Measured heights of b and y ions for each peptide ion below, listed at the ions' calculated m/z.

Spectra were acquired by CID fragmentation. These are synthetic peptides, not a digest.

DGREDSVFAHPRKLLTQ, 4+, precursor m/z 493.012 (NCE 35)
<pre>
147.076;0.019 = y1
165.082;0.001 = b3++
173.056;0.003 = b2
248.124;0.008 = y2
287.117;0.012 = b5++
329.157;0.012 = b3
330.633;0.047 = b6++
331.538;0.024 = y8+++
355.217;0.007 = y9+++
361.208;0.003 = y3
372.169;0.032 = b10+++
380.167;0.060 = b7++
404.240;0.357 = y10+++
404.520;0.357 = b11+++
428.274;0.063 = y7++
437.263;0.101 = y11+++
453.701;0.041 = b8++
456.553;0.118 = b12+++
458.199;0.045 = b4
466.273;0.043 = y12+++
474.292;0.048 = y4
496.804;0.017 = y8++
532.322;0.161 = y9++
536.946;0.011 = b14+++
547.630;0.015 = y14+++
557.749;0.025 = b10++
573.226;0.115 = b5
574.641;0.043 = b15+++
599.664;0.044 = y15+++
602.387;0.085 = y5
605.856;1.000 = y10++
608.323;0.136 = b16+++
618.671;0.033 = y16+++
655.391;0.133 = y11++
660.258;0.181 = b6
684.326;0.005 = b12++
698.907;0.043 = y12++
748.374;0.003 = b13++
756.420;0.007 = y13++
758.488;0.006 = y6
759.327;0.103 = b7
820.941;0.004 = y14++
855.541;0.013 = y7
861.458;0.001 = b15++
906.395;0.003 = b8
927.503;0.001 = y16++
977.432;0.002 = b9
992.600;0.001 = y8
1063.637;0.001 = y9
</pre>

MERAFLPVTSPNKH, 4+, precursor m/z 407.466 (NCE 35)
<pre>
133.410;0.001 = y3+++
156.077;0.033 = y1
165.761;0.001 = y4+++
194.771;0.001 = y5+++
209.099;0.003 = b3++
244.618;0.003 = b4++
248.137;0.016 = y4++
261.090;0.009 = b2
261.477;0.009 = y7+++
284.172;0.006 = y2
291.653;0.011 = y5++
293.828;0.360 = y8+++
318.152;0.025 = b5++
331.522;0.029 = y9+++
342.177;0.021 = y6++
374.694;0.145 = b6++
391.711;0.046 = y7++
398.215;0.066 = y3
417.191;0.007 = b3
423.221;0.013 = b7++
440.238;1.000 = y8++
456.258;0.062 = y12+++
472.755;0.015 = b8++
488.229;0.025 = b4
491.262;0.017 = b13+++
495.267;0.029 = y4
496.780;0.036 = y9++
499.272;0.501 = y13+++
523.279;0.005 = b9++
566.795;0.001 = b10++
570.314;0.009 = y10++
582.299;0.015 = y5
605.833;0.002 = y11++
615.321;0.001 = b11++
635.297;0.078 = b5
672.342;0.001 = b12++
683.347;0.036 = y6
736.390;0.001 = b13++
748.381;0.056 = b6
748.404;0.056 = y13++
782.416;0.002 = y7
879.468;0.001 = y8
944.502;0.001 = b8
</pre>

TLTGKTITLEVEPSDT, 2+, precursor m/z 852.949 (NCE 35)
<pre>
316.187;0.009 = b3
322.124;0.011 = y3
373.208;0.002 = b4
419.177;0.660 = y4
465.287;0.001 = b9++
501.303;0.025 = b5
548.220;0.203 = y5
579.342;0.006 = b11++
602.351;0.022 = b6
643.864;0.007 = b12++
647.288;0.067 = y6
692.390;0.007 = b13++
695.359;0.012 = y13++
715.435;0.199 = b7
735.906;0.015 = b14++
745.883;0.144 = y14++
776.331;0.453 = y7
793.420;0.171 = b15++
802.425;0.009 = y15++
816.483;0.113 = b8
889.415;0.085 = y8
929.567;0.633 = b9
990.463;0.166 = y9
1058.609;0.187 = b10
1103.547;0.020 = y10
1157.678;0.543 = b11
1204.594;0.017 = y11
1286.720;1.000 = b12
1332.689;0.005 = y12
1383.773;0.002 = b13
1389.711;0.026 = y13
1470.805;0.005 = b14
1490.758;0.017 = y14
1585.832;0.001 = b15
</pre>

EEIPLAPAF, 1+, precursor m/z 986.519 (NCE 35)
<pre>
334.176;0.088 = y3
372.177;0.012 = b3
405.213;0.054 = y4
469.229;0.005 = b4
518.297;0.003 = y5
582.313;0.014 = b5
615.350;0.468 = y6
653.350;1.000 = b6
728.434;0.053 = y7
750.403;0.018 = b7
821.440;0.080 = b8
857.477;0.001 = y8
</pre>

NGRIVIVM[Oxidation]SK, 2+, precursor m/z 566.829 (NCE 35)
<pre>
172.072;0.006 = b2
234.145;0.308 = y2
297.170;0.115 = y5++
327.208;0.077 = b6++
328.173;0.222 = b3
381.180;0.350 = y3
403.246;0.191 = y7++
441.257;0.173 = b4
450.260;0.187 = b8++
480.249;0.739 = y4
481.297;0.702 = y8++
493.776;0.457 = b9++
509.808;0.487 = y9++
540.325;1.000 = b5
593.333;0.251 = y5
653.409;0.766 = b6
692.401;0.230 = y6
752.478;0.920 = b7
805.485;0.259 = y7
899.513;0.705 = b8
961.586;0.043 = y8
986.545;0.437 = b9
1018.608;0.087 = y9
</pre>

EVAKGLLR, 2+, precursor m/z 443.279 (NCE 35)
<pre>
175.119;0.118 = y1
229.118;0.106 = b2
243.140;0.006 = b5++
288.203;0.089 = y2
293.705;0.112 = y5++
300.155;0.041 = b3
329.224;0.521 = y6++
356.224;0.005 = b7++
378.758;0.387 = y7++
401.287;0.076 = y3
428.250;0.014 = b4
458.309;1.000 = y4
485.272;0.017 = b5
586.404;0.260 = y5
598.356;0.020 = b6
657.441;0.686 = y6
711.440;0.049 = b7
756.509;0.008 = y7
</pre>

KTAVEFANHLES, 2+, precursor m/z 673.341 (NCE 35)
<pre>
230.150;0.012 = b2
235.092;0.010 = y2
301.187;0.008 = b3
348.177;0.020 = y3
374.205;0.002 = b7++
400.255;0.050 = b4
409.196;0.003 = y7++
431.227;0.002 = b8++
473.717;0.003 = y8++
485.235;0.128 = y4
499.756;0.396 = b9++
523.251;0.005 = y9++
529.298;0.060 = b5
556.298;0.523 = b10++
558.770;0.004 = y10++
599.278;0.068 = y5
609.293;0.018 = y11++
620.820;1.000 = b11++
676.366;0.006 = b6
747.404;0.069 = b7
817.384;0.119 = y7
861.446;0.105 = b8
946.427;0.141 = y8
998.505;0.179 = b9
1045.495;0.043 = y9
1111.589;0.083 = b10
1116.532;0.084 = y10
1217.580;0.151 = y11
1240.632;0.001 = b11
</pre>

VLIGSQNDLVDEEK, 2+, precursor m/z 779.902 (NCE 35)
<pre>
276.155;0.029 = y2
326.244;0.034 = b3
383.265;0.019 = b4
405.198;0.043 = y3
424.206;0.007 = y7++
470.297;0.015 = b5
481.227;0.011 = y8++
520.225;0.302 = y4
545.257;0.007 = y9++
588.773;0.022 = y10++
598.356;0.058 = b6
617.283;0.027 = y11++
619.293;0.122 = y5
673.825;1.000 = y12++
712.399;0.020 = b7
730.367;0.078 = y13++
732.377;0.080 = y6
827.426;0.059 = b8
847.404;0.080 = y7
940.510;0.058 = b9
961.447;0.169 = y8
1039.578;0.199 = b10
1089.506;0.073 = y9
1154.605;0.064 = b11
1176.538;0.129 = y10
1233.559;0.475 = y11
1283.648;0.064 = b12
1346.643;0.112 = y12
1412.690;0.061 = b13
1459.728;0.004 = y13
</pre>

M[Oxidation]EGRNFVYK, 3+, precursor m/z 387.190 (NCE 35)
<pre>
147.113;0.073 = y1
155.592;0.004 = y2++
205.126;0.020 = y3++
245.608;0.034 = b4++
277.085;0.077 = b2
278.660;0.082 = y4++
302.629;0.030 = b5++
310.176;0.437 = y2
335.682;0.057 = y5++
376.163;0.112 = b6++
409.245;0.326 = y3
413.732;0.031 = y6++
425.697;0.057 = b7++
442.243;1.000 = y7++
490.208;0.014 = b4
506.764;0.658 = y8++
507.229;0.658 = b8++
556.313;0.042 = y4
604.251;0.008 = b5
670.356;0.032 = y5
751.319;0.009 = b6
850.388;0.042 = b7
</pre>

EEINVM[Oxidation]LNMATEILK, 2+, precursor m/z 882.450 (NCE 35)
<pre>
259.092;0.018 = b2
260.197;0.025 = y2
372.177;0.026 = b3
373.281;0.053 = y3
403.228;0.009 = y7++
460.250;0.008 = y8++
486.219;0.048 = b4
502.324;0.085 = y4
585.288;0.151 = b5
590.309;0.033 = y10++
603.371;0.149 = y5
639.843;0.059 = y11++
674.408;0.145 = y6
696.865;0.105 = y12++
732.323;0.121 = b6
753.407;0.368 = y13++
805.449;0.186 = y7
817.928;0.073 = y14++
845.407;0.266 = b7
919.492;0.464 = y8
959.450;0.032 = b8
1032.576;0.463 = y9
1090.491;0.042 = b9
1161.528;0.065 = b10
1179.611;1.000 = y10
1262.576;0.064 = b11
1278.680;0.224 = y11
1391.618;0.040 = b12
1392.723;0.284 = y12
1504.702;0.072 = b13
1505.807;0.049 = y13
1617.786;0.084 = b14
1634.849;0.002 = y14
</pre>

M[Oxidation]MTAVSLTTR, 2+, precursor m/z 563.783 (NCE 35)
<pre>
175.119;0.015 = y1
276.167;0.097 = y2
279.083;0.511 = b2
289.169;0.001 = y5++
338.703;0.009 = y6++
374.222;0.014 = y7++
377.214;0.239 = y3
380.131;0.301 = b3
451.168;0.178 = b4
490.266;0.164 = y9++
490.298;0.164 = y4
550.236;0.425 = b5
577.330;1.000 = y5
637.268;0.092 = b6
676.399;0.551 = y6
747.436;0.637 = y7
750.352;0.070 = b7
848.484;0.982 = y8
851.400;0.049 = b8
952.448;0.016 = b9
979.524;0.037 = y9
</pre>

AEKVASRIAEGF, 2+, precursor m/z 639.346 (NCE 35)
<pre>
201.087;0.024 = b2
223.108;0.047 = y2
329.182;0.068 = b3
352.150;0.033 = y3
371.714;0.013 = b7++
390.206;0.001 = y7++
423.187;0.039 = y4
425.725;0.005 = y8++
428.250;0.521 = b4
428.256;0.521 = b8++
463.775;0.045 = b9++
475.259;0.004 = y9++
499.287;0.135 = b5
528.296;0.474 = b10++
536.271;0.047 = y5
539.306;0.820 = y10++
556.807;0.314 = b11++
586.320;0.043 = b6
603.828;0.066 = y11++
692.373;0.088 = y6
742.421;0.126 = b7
779.405;0.311 = y7
850.442;1.000 = y8
855.505;0.195 = b8
926.542;0.270 = b9
949.510;0.641 = y9
1055.584;0.049 = b10
1077.605;0.050 = y10
1112.606;0.010 = b11
</pre>

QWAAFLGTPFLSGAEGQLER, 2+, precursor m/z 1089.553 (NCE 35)
<pre>
304.162;0.002 = y2
315.145;0.007 = b2
386.182;0.018 = b3
417.246;0.026 = y3
457.219;0.017 = b4
530.275;0.010 = y10++
545.304;0.015 = y4
602.326;0.121 = y5
604.288;0.043 = b5
652.336;0.013 = y12++
717.372;0.110 = b6
731.368;0.086 = y6
731.370;0.086 = y14++
774.393;0.035 = b7
802.405;0.045 = y7
859.427;0.248 = y8
861.446;0.120 = y16++
875.441;0.139 = b8
896.965;0.035 = y17++
932.484;0.050 = y18++
946.459;0.271 = y9
972.494;0.005 = b9
1025.523;0.045 = y19++
1059.543;0.143 = y10
1119.562;0.013 = b10
1206.611;0.027 = y11
1232.646;0.029 = b11
1303.664;1.000 = y12
1319.678;0.027 = b12
1376.700;0.004 = b13
1404.712;0.158 = y13
1447.737;0.015 = b14
1461.733;0.552 = y14
1574.817;0.167 = y15
1576.779;0.078 = b15
1633.801;0.007 = b16
1721.886;0.059 = y16
1761.859;0.025 = b17
1792.923;0.040 = y17
1863.960;0.029 = y18
1874.944;0.008 = b18
</pre>

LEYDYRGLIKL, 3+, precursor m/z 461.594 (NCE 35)
<pre>
132.102;0.001 = y1
187.144;0.001 = y3++
243.134;0.149 = b2
260.197;0.004 = y2
272.197;0.001 = y5++
350.247;0.002 = y6++
373.281;0.003 = y3
406.197;0.007 = b3
420.698;0.006 = b6++
431.779;0.264 = y7++
486.365;0.001 = y4
489.293;0.033 = y8++
505.751;0.014 = b8++
521.224;0.081 = b4
543.386;0.004 = y5
562.293;0.011 = b9++
570.824;1.000 = y9++
626.340;0.036 = b10++
635.346;0.184 = y10++
684.288;0.001 = b5
699.488;0.002 = y6
840.389;0.001 = b6
862.551;0.001 = y7
897.410;0.001 = b7
1010.494;0.002 = b8
1123.578;0.004 = b9
</pre>